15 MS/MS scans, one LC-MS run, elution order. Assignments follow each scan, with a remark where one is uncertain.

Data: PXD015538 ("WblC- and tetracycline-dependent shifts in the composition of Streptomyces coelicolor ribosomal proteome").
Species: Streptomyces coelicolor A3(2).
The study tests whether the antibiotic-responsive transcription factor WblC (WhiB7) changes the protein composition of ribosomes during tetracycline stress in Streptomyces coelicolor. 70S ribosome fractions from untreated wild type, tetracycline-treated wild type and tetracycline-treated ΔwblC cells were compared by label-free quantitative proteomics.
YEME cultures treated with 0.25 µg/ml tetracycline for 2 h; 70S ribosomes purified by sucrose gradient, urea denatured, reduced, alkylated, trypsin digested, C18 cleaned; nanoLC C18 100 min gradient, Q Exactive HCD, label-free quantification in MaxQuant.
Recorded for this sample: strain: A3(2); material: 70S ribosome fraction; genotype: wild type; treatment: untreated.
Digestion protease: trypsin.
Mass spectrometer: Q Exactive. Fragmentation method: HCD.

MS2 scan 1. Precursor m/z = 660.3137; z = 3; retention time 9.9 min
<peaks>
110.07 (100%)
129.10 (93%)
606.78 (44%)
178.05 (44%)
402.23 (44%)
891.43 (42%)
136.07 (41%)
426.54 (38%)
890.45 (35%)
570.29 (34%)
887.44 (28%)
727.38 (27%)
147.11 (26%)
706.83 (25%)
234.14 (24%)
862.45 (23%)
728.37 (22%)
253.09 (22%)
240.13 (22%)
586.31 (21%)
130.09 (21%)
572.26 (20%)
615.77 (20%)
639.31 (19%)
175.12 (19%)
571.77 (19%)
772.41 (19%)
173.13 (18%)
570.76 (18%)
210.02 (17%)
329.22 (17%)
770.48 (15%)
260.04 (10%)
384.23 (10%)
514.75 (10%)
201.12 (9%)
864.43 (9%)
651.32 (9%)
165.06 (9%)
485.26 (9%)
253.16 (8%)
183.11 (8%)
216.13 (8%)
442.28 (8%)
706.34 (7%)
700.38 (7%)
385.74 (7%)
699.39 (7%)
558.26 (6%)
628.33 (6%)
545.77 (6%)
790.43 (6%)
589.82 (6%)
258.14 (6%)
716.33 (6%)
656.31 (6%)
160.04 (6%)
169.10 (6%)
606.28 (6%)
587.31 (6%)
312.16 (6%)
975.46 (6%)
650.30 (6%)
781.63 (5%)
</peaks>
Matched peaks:
mz,ion
147.11,y1 +K
234.14,y2 +S
402.23,y4 +PA
570.29,b5
728.37,b7 +SA
891.43,b8 +Y
514.75,b9^2 +H
572.26,b10^2 +D
615.77,b11^2 +S
129.10,y1-H2O
130.09,y1-NH3
216.13,y2-H2O
384.23,y4-H2O
586.31,y6-CH4SO
772.41,y8-CH4SO
887.44,y9-CH4SO
253.16,b2-NH3
639.31,b6-H2O
656.31,b12-H2O^2
706.83,b13-H2O^2
169.10,PA internal
173.13,VT-CO internal
183.11,VT-H2O internal
201.12,VT internal
253.09,HD internal
110.07,imm(H)
136.07,imm(Y)
Potential peptides:
1. LRNAN[Deamidated]SAYHDSVTM[Oxidation]PASK (leaning)
2. LRN[Deamidated]ANSAYHDSVTM[Oxidation]PASK (doubtful)
Positional isomers that this scan does not fully resolve.

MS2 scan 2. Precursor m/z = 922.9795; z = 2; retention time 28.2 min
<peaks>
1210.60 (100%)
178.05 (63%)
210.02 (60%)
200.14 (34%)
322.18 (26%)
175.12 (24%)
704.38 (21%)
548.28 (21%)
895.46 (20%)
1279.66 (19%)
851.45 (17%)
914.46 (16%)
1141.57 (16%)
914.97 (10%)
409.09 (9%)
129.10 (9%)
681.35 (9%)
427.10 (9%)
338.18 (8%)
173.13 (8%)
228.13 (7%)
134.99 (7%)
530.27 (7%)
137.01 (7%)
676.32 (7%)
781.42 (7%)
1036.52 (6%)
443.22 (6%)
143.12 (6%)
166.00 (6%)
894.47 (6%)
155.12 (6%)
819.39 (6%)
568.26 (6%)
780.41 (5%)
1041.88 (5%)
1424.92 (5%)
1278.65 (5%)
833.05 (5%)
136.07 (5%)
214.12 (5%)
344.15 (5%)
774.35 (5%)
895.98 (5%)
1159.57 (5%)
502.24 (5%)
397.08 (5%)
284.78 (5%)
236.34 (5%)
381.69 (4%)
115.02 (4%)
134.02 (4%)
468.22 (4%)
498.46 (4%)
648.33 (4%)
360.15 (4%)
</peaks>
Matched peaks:
mz,ion
175.12,y1 +R
322.18,y2 +F
548.28,y4 +PE
704.38,y5 +R
228.13,b2 +[Carbamidomethyl]-GI
443.22,b4 +NT
1141.57,b10
530.27,y4-H2O
1279.66,b11-H2O
200.14,a2
914.46,p-NH3^2
344.15,NTQ internal
Potential peptides:
1. [Carbamidomethyl]-GINTQVVKEDRPEFR (tentative)

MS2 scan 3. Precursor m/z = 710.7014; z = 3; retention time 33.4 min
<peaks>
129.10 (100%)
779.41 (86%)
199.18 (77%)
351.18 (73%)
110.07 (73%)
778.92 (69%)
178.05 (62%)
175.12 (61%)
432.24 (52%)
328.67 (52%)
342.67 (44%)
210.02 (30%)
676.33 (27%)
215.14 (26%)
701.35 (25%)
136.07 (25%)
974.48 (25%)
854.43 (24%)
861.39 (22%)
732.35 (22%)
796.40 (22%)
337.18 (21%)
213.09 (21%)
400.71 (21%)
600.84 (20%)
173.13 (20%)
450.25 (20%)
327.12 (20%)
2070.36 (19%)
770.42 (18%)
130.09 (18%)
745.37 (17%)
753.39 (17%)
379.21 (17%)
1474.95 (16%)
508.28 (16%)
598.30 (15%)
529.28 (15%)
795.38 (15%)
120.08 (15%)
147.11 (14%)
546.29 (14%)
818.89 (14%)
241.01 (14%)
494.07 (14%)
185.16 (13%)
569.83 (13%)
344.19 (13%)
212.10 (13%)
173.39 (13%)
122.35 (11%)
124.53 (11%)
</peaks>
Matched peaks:
mz,ion
147.11,y1 +K
432.24,y4 +PST
546.29,y5 +N
732.35,y7 +GE
861.39,y8 +E
974.48,y9 +I
701.35,b5
351.18,b5^2
400.71,b6^2 +V
450.25,b7^2 +V
529.28,b9^2 +TG
129.10,y1-H2O
130.09,y1-NH3
342.67,b5-NH3^2
110.07,imm(H)
Potential peptides:
1. [Carbamyl]-HNRIHVVTGVIEGENPSTK (tentative)

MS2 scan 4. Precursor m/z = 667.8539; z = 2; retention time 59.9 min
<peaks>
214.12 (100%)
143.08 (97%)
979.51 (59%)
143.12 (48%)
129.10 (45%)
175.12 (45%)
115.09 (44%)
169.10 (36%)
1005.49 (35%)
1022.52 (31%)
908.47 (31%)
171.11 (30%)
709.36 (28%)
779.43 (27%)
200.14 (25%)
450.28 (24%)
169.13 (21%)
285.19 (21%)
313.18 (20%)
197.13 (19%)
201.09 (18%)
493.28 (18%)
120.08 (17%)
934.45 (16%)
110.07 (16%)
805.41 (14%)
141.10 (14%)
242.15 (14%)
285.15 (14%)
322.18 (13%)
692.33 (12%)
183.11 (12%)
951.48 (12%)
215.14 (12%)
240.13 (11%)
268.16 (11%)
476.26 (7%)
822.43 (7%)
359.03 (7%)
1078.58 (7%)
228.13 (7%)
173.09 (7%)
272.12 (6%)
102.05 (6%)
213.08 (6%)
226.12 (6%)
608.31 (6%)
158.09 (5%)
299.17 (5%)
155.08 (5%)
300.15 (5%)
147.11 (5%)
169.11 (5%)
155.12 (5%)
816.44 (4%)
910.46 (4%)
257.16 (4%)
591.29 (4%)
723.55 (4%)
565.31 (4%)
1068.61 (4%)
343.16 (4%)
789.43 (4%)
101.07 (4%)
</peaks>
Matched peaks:
mz,ion
175.12,y1 +R
322.18,y2 +F
493.28,y3 +K[Carbamyl]
608.31,y4 +D
709.36,y5 +T
822.43,y6 +L
951.48,y7 +E
1022.52,y8 +A
143.08,b2 +AA
214.12,b3 +A
313.18,b4 +V
158.09,y1-NH3
476.26,y3-NH3
591.29,y4-NH3
692.33,y5-NH3
805.41,y6-NH3
934.45,y7-NH3
1005.49,y8-NH3
115.09,a2
285.19,a4
143.12,AV-CO internal
171.11,AV internal
173.09,AE-CO internal
197.13,LT-H2O internal
201.09,AE internal
215.14,LT internal
242.15,AAV internal
300.15,VAE internal
102.05,imm(E)
120.08,imm(F)
Potential peptides:
1. AAAVAELTDK[Carbamyl]FR (fairly confident)
Calculated mass: 1333.6990 Da

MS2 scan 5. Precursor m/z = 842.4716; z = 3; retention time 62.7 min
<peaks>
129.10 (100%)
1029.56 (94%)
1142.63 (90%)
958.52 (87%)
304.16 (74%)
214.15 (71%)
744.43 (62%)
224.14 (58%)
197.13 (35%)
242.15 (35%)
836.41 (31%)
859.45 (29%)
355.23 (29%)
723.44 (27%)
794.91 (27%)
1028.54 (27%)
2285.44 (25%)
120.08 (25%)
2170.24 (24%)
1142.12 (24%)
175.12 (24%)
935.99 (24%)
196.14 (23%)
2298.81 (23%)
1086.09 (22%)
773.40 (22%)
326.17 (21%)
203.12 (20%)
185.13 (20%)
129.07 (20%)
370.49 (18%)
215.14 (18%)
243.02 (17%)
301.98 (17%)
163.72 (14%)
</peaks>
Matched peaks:
mz,ion
175.12,y1 +R
744.43,y6
859.45,y7 +D
958.52,y8 +V
1029.56,y9 +A
1142.63,y10 +L
1142.12,y21^2
242.15,b2 +QL
355.23,b3 +I
224.14,b2-H2O
214.15,a2
185.13,AL internal
197.13,TI-H2O internal
215.14,TI internal
Potential peptides:
1. QLIIGDRQTGKTALAVDTIINQR as its M+1 isotope (leaning)
2. QLIIGDRQ[Deamidated]TGKTALAVDTIINQR (doubtful)
A deamidated peptide is hard to tell from a heavier isotope of the unmodified one.

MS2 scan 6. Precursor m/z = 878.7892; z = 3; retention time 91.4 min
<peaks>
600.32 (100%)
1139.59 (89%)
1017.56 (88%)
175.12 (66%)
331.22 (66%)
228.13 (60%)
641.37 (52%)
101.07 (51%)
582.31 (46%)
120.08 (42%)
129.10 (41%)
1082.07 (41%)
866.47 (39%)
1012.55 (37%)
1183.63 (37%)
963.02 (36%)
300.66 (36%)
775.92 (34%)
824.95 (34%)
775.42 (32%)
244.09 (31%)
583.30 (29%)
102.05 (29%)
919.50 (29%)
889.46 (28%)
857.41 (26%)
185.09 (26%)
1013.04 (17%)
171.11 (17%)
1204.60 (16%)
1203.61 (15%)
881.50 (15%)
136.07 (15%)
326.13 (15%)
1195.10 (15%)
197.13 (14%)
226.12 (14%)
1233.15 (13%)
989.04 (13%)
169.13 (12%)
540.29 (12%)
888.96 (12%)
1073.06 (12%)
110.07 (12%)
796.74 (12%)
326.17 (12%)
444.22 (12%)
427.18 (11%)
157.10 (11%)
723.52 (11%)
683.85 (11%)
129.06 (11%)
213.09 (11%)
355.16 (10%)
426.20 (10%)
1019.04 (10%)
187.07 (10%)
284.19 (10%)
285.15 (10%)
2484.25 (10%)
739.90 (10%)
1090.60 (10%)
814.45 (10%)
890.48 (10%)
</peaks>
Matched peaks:
mz,ion
175.12,y1 +R
331.22,y2 +R
600.32,y5 +GPD
300.66,y5^2
739.90,y14^2
775.42,y15^2 +A
824.95,y16^2 +V
881.50,y17^2 +L
989.04,y19^2 +SQ
1017.56,y20^2 +G
1082.07,y21^2 +E
1139.59,y22^2 +D
1203.61,y23^2 +Q
129.06,b2 +AG
228.13,b3 +V
582.31,y5-H2O
1073.06,y21-H2O^2
1195.10,y23-NH3^2
101.07,a2
129.10,GV-CO internal
157.10,GV internal
171.11,VA internal
185.09,PD-CO internal
187.07,EG internal
213.09,PD internal
244.09,QD internal
284.19,LVA internal
285.15,GVQ internal
326.17,PLD internal
426.20,GPDR internal
102.05,imm(E)
775.92,y15^2 M+1
Potential peptides:
1. AGVQDEGSQLVALALANAPLDGPDRR as its M+1 isotope (confident)
Calculated mass: 2632.3569 Da

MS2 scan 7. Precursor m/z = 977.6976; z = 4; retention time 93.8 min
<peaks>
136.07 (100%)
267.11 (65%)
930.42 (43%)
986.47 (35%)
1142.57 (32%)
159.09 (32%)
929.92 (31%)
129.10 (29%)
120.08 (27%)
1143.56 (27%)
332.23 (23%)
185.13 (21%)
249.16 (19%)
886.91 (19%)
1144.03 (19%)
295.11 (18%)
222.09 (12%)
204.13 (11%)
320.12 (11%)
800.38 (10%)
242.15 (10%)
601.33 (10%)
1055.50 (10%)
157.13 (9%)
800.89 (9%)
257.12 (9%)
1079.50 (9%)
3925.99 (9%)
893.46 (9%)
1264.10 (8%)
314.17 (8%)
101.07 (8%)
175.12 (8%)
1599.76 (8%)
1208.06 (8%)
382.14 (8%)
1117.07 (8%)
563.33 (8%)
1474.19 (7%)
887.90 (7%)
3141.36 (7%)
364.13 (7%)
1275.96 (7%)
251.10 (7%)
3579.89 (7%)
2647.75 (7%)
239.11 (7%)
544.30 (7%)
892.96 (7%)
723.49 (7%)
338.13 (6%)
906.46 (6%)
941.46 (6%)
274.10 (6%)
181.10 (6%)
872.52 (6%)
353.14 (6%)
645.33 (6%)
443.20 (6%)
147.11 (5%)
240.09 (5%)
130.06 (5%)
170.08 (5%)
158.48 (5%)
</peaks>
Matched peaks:
mz,ion
147.11,y1 +K
204.13,y2 +G
332.23,y3 +K
544.30,y5 +PD
601.33,y6 +G
906.46,y9 +AYA
1599.76,y15
800.38,y15^2
929.92,y18^2 +SGD
986.47,y19^2 +L
1079.50,y20^2 +W
1144.03,y21^2 +Q[Deamidated]
1208.06,y22^2 +Q
295.11,b2 +MY
382.14,b3 +S
129.10,y1-H2O
364.13,b3-H2O
267.11,a2
242.15,LQ internal
251.10,YS internal
274.10,TDG internal
320.12,YSS-H2O internal
338.13,YSS internal
101.07,imm(Q)
136.07,imm(Y)
159.09,imm(W)
930.42,y18^2 M+1
Potential peptides:
1. MYSSYITDGPTYLQQ[Deamidated]WLSGDGTTYRDAYAGPDKGK as its M+1 isotope (leaning)
2. MYSSYITDGPTYLQQWLSGDGTTYRDAYAGPDKGK as its M+2 isotope (doubtful)
A deamidated peptide is hard to tell from a heavier isotope of the unmodified one.

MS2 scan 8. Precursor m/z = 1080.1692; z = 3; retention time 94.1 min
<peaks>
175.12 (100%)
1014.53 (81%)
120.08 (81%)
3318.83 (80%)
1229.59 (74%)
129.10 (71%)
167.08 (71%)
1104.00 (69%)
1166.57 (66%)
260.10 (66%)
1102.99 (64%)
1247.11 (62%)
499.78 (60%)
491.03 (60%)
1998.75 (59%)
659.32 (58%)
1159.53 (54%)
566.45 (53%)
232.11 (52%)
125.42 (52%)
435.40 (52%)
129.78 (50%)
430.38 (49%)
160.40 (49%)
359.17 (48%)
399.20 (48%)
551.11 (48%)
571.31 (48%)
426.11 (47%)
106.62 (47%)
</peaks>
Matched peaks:
mz,ion
175.12,y1 +R
1166.57,y10
1102.99,y19^2
1159.53,y20^2 +I
260.10,b2 +QM
359.17,b3 +V
232.11,a2
120.08,imm(F)
Potential peptides:
1. QMVSVATAMIPFLEHDDANRALM[Oxidation]GANMMR as its M+2 isotope (tentative)
2. QMVSVATAMIPFLEHDDANRALMGANMM[Oxidation]R as its M+2 isotope (doubtful)
3. QMVSVATAMIPFLEHDDANRALMGANM[Oxidation]MR as its M+2 isotope (doubtful)
Positional isomers that this scan does not fully resolve.

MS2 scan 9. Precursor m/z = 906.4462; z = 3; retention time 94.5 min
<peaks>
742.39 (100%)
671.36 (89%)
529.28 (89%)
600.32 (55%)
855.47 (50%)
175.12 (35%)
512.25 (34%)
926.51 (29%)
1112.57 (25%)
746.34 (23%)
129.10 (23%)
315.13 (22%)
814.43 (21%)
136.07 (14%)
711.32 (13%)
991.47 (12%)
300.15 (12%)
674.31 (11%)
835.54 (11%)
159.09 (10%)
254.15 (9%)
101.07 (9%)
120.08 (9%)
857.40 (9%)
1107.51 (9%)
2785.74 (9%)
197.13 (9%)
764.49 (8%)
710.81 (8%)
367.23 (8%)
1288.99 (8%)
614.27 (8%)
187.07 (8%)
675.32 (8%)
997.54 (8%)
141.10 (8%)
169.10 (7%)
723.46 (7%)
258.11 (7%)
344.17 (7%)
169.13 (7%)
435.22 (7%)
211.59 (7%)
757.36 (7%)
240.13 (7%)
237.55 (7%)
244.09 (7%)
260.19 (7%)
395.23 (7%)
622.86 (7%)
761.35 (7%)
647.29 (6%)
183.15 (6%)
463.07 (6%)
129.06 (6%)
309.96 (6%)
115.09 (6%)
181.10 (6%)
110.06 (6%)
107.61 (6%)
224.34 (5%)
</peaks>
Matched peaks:
mz,ion
175.12,y1 +R
529.28,y4 +PAW
600.32,y5 +A
671.36,y6 +A
742.39,y7 +A
855.47,y8 +L
926.51,y9 +A
997.54,y10 +A
1112.57,y11 +D
435.22,b4
991.47,b10
344.17,y2-NH3
512.25,y4-NH3
254.15,b3-H2O
674.31,b7-NH3
141.10,AP-CO internal
169.10,AP internal
187.07,AD internal
240.13,AAP internal
244.09,QD internal
258.11,ADA internal
300.15,DAI internal
315.13,QAD internal
101.07,imm(Q)
136.07,imm(Y)
159.09,imm(W)
Potential peptides:
1. LGTYANATQADAQDAIDAALAAAPAWR as its M+1 isotope (fairly confident)
Calculated mass: 2715.3253 Da

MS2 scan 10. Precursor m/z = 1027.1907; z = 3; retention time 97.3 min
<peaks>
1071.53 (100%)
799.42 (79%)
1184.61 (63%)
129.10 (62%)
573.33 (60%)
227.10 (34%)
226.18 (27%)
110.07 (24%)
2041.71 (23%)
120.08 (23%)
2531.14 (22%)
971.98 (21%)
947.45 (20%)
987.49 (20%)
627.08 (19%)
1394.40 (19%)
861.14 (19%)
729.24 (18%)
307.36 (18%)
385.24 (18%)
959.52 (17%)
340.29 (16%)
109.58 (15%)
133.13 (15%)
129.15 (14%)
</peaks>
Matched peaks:
mz,ion
573.33,y5
799.42,y7 +PE
1071.53,y10 +GSQ
1184.61,y11 +I
227.10,PE internal
120.08,imm(F)
Potential peptides:
1. KAPEGFVAWSESTFDKLIGSQPEPLTSR as its M+2 isotope (tentative)

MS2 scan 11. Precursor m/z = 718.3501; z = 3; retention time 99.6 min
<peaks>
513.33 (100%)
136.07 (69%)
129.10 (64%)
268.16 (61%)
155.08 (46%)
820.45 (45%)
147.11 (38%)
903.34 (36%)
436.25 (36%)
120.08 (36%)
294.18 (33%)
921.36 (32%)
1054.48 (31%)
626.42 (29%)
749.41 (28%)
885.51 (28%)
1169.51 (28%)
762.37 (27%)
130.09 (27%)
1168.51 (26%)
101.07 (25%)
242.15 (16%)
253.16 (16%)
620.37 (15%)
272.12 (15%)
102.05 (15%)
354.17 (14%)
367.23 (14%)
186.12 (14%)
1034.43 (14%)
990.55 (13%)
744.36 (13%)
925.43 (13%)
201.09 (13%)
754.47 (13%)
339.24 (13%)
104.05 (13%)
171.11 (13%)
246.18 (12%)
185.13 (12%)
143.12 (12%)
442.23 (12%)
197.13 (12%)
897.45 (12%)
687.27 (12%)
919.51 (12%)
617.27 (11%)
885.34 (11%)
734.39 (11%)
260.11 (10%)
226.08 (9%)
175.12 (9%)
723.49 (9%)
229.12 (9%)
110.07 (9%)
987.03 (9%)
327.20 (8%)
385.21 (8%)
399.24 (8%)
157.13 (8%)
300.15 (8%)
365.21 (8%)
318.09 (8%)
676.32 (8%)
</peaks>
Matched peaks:
mz,ion
147.11,y1 +K
294.18,y2 +F
365.21,y3 +A
436.25,y4 +A
620.37,y6 +AI
749.41,y7 +E
820.45,y8 +A
919.51,y9 +V
990.55,y10 +A
921.36,b9
1034.43,b10 +L
617.27,b12^2 +QA
129.10,y1-H2O
130.09,y1-NH3
226.08,b3-H2O
354.17,b4-H2O
687.27,b7-H2O
903.34,b9-H2O
102.05,a1
242.15,AVA internal
272.12,AEA internal
300.15,VAE internal
318.09,SDD internal
327.20,AIAA internal
385.21,AEAI internal
101.07,imm(Q)
104.05,imm(M)
120.08,imm(F)
Potential peptides:
1. EGGKMSDDTLQAVAEAIAAFK as its M+1 isotope (leaning)
2. EGGKMSDDTLQ[Deamidated]AVAEAIAAFK (doubtful)
A deamidated peptide is hard to tell from a heavier isotope of the unmodified one.

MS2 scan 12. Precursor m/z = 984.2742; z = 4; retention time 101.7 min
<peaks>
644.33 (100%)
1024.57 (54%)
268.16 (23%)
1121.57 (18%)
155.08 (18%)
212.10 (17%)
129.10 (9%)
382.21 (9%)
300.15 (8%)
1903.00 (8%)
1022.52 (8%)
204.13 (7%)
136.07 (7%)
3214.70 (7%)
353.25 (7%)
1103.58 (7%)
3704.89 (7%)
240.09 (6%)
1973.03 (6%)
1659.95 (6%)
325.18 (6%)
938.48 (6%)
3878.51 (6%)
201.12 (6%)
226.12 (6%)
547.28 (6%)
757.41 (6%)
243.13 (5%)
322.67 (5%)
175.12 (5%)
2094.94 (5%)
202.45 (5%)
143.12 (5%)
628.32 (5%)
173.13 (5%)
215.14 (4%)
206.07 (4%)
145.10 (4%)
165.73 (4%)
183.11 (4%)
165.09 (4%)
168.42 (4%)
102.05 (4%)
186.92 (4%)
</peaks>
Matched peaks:
mz,ion
204.13,y2 +GK
547.28,y6
644.33,y7 +P
322.67,y7^2
757.41,y8 +I
1024.57,y11 +PGL
300.15,b3 +IAD
1022.52,b9
1121.57,b10 +V
129.10,y1-H2O
1103.58,b10-H2O
155.08,PG internal
173.13,VT-CO internal
183.11,VT-H2O internal
201.12,VT internal
212.10,PN internal
215.14,TL internal
226.12,PGA internal
268.16,PGL internal
325.18,PNL internal
382.21,PNLG internal
102.05,imm(E)
136.07,imm(Y)
Potential peptides:
1. IADYPFTTLVPNLGVVTAGETVYTVADVPGLIPGASQGK as its M+3 isotope (tentative)

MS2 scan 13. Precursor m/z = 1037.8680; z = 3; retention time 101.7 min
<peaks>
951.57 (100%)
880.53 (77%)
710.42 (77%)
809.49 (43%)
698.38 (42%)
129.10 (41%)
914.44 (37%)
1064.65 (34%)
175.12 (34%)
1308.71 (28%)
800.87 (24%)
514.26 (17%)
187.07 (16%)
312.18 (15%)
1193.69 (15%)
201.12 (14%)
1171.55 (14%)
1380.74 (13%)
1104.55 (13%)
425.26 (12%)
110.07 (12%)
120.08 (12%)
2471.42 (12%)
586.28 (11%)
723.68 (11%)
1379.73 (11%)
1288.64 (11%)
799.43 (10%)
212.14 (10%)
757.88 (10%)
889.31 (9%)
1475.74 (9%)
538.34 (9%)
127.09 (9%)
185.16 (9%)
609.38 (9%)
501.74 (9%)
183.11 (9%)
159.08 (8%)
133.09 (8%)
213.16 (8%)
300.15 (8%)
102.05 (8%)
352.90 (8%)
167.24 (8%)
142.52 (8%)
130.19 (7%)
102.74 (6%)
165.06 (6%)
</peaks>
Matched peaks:
mz,ion
175.12,y1 +R
312.18,y2 +H
425.26,y3 +L
538.34,y4 +L
609.38,y5 +A
710.42,y6 +T
809.49,y7 +V
880.53,y8 +A
951.57,y9 +A
1064.65,y10 +L
1193.69,y11 +E
1308.71,y12 +D
1379.73,y13 +A
514.26,b4
698.38,b6 +AL
799.43,b7 +T
914.44,b8 +D
1288.64,b12
1171.55,b11-H2O
586.28,b11-H2O^2
800.87,b16-H2O^2
102.05,a1
159.08,DA-CO internal
187.07,DA internal
201.12,SL internal
300.15,LDA internal
110.07,imm(H)
1380.74,y13 M+1
Potential peptides:
1. ERLDALTDSTSVDAGSLADELAAVTALLHR as its M+1 isotope (confident)
Calculated mass: 3109.5891 Da

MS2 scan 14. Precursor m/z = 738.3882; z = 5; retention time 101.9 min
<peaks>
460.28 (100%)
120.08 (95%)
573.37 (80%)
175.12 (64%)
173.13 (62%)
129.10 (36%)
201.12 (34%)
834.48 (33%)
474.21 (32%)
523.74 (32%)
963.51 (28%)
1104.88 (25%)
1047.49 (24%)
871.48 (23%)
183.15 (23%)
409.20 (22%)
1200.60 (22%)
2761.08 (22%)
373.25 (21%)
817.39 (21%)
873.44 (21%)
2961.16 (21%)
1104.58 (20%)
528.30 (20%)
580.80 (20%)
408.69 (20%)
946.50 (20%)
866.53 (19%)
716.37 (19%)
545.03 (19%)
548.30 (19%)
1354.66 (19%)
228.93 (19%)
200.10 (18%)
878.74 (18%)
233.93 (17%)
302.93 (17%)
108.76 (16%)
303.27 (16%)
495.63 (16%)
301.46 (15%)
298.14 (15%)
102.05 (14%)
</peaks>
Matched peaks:
mz,ion
175.12,y1 +R
373.25,y3 +VV
460.28,y4 +S
573.37,y5 +L
834.48,y7 +NF
963.51,y8 +E
408.69,b6^2
474.21,b7^2 +M
523.74,b8^2 +V
946.50,y8-NH3
173.13,LS-CO internal
201.12,LS internal
102.05,imm(E)
120.08,imm(F)
Potential peptides:
1. MRHYEVMVILDPDLEERSVSPLIENFLSVVR as its M+2 isotope (fairly confident)
Calculated mass: 3684.9008 Da

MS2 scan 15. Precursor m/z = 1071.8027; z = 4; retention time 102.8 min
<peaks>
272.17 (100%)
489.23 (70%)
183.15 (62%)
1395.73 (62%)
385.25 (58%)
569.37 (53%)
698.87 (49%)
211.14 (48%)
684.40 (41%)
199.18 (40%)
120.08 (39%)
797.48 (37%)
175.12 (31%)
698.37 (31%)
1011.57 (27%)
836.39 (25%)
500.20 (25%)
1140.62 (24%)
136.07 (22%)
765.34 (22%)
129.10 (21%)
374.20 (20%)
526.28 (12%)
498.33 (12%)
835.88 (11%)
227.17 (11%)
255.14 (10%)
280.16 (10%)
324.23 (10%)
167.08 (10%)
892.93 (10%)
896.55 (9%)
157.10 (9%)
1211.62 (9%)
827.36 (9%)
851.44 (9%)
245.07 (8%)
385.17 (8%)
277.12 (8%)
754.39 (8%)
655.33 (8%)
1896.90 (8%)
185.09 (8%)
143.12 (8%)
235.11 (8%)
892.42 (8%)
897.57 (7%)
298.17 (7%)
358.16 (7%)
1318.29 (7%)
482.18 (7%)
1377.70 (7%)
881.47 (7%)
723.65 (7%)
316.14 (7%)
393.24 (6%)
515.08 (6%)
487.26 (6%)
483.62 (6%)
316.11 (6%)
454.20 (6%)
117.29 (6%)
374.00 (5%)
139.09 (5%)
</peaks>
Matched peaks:
mz,ion
175.12,y1 +R
272.17,y2 +P
385.25,y3 +L
498.33,y4 +L
569.37,y5 +A
684.40,y6 +D
797.48,y7 +L
896.55,y8 +V
1011.57,y9 +D
1140.62,y10 +E
1395.73,y13 +PSA
698.37,y13^2
227.17,b2 +LL
324.23,b3 +P
1896.90,b18
255.14,y2-NH3
1377.70,y13-H2O
754.39,y14-NH3^2
199.18,a2
157.10,PS-CO internal
167.08,PS-H2O internal
183.15,LP-CO internal
185.09,PS internal
211.14,LP internal
245.07,DE internal
277.12,FE internal
280.16,PLS-H2O internal
298.17,PLS internal
316.11,AED internal
358.16,LDE internal
374.20,PLY internal
385.17,EPSA internal
489.23,PLYD internal
500.20,PSAED internal
526.28,PLSLD internal
765.34,PLYDFE internal
120.08,imm(F)
136.07,imm(Y)
698.87,y13^2 M+1
Potential peptides:
1. LLPLSLDEVAEESGAKDEILPLYDFEPSAEDVLDALLPR as its M+2 isotope (fairly confident)
Calculated mass: 4281.1832 Da